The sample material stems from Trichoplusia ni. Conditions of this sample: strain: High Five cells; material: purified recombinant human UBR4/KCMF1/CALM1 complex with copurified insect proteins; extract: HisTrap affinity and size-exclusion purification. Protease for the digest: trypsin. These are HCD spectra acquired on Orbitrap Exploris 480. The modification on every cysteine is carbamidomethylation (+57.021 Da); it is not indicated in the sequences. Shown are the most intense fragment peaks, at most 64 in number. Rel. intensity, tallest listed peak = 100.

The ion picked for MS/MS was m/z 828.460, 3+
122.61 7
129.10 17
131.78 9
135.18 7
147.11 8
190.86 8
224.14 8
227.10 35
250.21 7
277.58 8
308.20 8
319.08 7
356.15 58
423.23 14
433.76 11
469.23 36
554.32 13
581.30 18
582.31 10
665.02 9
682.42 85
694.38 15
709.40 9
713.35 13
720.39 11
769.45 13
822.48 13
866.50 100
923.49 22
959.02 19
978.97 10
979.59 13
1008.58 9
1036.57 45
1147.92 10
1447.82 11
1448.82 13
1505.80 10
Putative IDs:
* DVKPESGPIIPEELLPSPPIDLK (0.90)
Formula: C114H187N25O36; Calculated mass: 2482.3571 Da; Cleavages seen: 8 of 22; Species: Trichoplusia ni; Measured neutral mass: 2482.358 Da; Order not shown by the fragments: D1-G7, P8-I9, P11-L14, P18-L22
Peak identities: 147.11 = y1; 682.42 = y6; 769.45 = y7; 866.50 = y8; 433.76 = y8(2+); 979.59 = y9; 1447.82 = y13; 713.35 = b7; 923.49 = b9; 1036.57 = b10; 129.10 = y1-18; 423.23 = b4-17; 1008.58 = a10; 227.10 = int(PE); 308.20 = int(PPI); 356.15 = int(PEE); 469.23 = int(IPEE); 581.30 = int(PESGPI); 1448.82 = y13 isotope